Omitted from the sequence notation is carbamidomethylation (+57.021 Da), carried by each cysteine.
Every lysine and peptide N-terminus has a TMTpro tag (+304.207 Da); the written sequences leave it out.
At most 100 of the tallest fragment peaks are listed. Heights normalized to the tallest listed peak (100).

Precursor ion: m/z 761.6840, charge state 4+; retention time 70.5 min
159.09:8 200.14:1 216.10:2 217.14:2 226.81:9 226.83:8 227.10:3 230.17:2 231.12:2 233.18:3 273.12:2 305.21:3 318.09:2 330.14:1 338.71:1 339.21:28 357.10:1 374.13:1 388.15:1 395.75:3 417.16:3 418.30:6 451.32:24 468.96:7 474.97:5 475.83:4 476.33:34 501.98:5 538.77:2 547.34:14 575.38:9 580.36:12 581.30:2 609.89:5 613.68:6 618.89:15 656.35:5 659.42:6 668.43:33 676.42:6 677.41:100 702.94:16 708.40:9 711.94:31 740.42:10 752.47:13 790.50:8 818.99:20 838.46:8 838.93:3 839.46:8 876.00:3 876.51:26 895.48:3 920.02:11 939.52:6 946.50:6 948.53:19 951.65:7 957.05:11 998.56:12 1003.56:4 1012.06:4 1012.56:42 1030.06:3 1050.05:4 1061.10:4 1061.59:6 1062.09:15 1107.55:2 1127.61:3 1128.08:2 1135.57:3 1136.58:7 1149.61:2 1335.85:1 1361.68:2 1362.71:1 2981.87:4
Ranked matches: {"TKIPTSVSVDDSGQVMIPEK": 0.99}
Chemical formula: C115[13C]21H230N26[15N]6O42S | Monoisotopic mass: 3042.7093 Da | Mass error: -0.8 ppm | Explained intensity: 70% | Observed mass: 3042.707 Da
Peak identities: PE internal at 227.10, VM internal at 231.12, SGQ internal at 273.12, cleaved tag at 305.21, DDS internal at 318.09, y3++ at 339.21, DSGQ internal at 388.15, y4++ at 395.75, SVDD internal at 417.16, y1 at 451.32, b3++ at 476.33, b5++ at 575.38, y2 at 580.36, b6-H2O++ at 609.89, b6++ at 618.89, b7-H2O++ at 659.42, b7++ at 668.43, y3 at 677.41, b8-H2O++ at 702.94, b8++ at 711.94, b9-H2O++ at 752.47, y4 at 790.50, b10++ at 818.99, b11++ at 876.51, b12++ at 920.02, b13-H2O++ at 939.52, b13++ at 948.53, b3 at 951.65, b14-H2O++ at 1003.56, b14++ at 1012.56, b15++ at 1062.09, b16++ at 1127.61, b7 at 1335.85

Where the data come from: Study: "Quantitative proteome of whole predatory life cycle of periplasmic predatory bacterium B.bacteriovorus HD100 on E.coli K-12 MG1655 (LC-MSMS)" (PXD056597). Material from Bdellovibrio bacteriovorus HD100 was analysed. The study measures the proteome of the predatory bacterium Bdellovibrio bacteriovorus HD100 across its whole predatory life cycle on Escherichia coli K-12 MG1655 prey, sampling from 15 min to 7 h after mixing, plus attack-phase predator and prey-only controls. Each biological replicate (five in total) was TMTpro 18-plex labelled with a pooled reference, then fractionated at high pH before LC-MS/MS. The sample: strain: HD100 and K-12 MG1655; material: cell pellet; genotype: wild type; medium: Ca/HEPES buffer. The enzyme used for digestion was trypsin. Measured on Orbitrap Fusion Lumos.